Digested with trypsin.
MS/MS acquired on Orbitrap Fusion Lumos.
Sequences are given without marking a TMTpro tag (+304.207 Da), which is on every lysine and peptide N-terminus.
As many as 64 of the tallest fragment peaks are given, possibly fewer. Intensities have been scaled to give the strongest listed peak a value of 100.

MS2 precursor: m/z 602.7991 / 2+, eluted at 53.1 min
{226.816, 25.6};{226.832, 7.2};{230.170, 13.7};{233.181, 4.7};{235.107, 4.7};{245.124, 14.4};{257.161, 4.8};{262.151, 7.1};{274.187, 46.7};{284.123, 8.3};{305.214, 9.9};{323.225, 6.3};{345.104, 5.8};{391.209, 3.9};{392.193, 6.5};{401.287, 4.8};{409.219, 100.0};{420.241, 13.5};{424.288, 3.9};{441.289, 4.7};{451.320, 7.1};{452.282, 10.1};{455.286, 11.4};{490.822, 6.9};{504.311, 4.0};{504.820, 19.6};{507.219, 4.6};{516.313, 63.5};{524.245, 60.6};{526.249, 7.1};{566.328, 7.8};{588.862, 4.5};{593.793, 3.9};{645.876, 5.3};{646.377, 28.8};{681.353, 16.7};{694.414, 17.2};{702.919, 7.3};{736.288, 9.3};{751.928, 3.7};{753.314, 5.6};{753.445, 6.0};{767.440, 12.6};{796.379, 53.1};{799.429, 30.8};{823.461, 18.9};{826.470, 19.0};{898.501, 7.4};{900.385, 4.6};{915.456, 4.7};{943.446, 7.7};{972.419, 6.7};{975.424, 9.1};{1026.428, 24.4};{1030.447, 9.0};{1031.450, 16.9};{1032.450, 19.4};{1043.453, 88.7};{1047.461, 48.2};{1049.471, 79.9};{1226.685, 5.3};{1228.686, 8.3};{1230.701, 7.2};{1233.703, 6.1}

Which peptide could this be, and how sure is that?
FNDDFSR (good)

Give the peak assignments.
y2 +SR = 262.15, y3 +F = 409.22, y4 +D = 524.25, y6 +ND = 753.31, b1 +F = 452.28, b2 +N = 566.33, b3 +D = 681.35, b4 +D = 796.38, b5 +F = 943.45, y2-NH3 = 245.12, y3-H2O = 391.21, y3-NH3 = 392.19, y4-NH3 = 507.22, y6-NH3 = 736.29, a1 = 424.29, a5 = 915.46, precursor-H2O^2+ = 593.79, internal-NDD = 345.10, whole tag = 305.21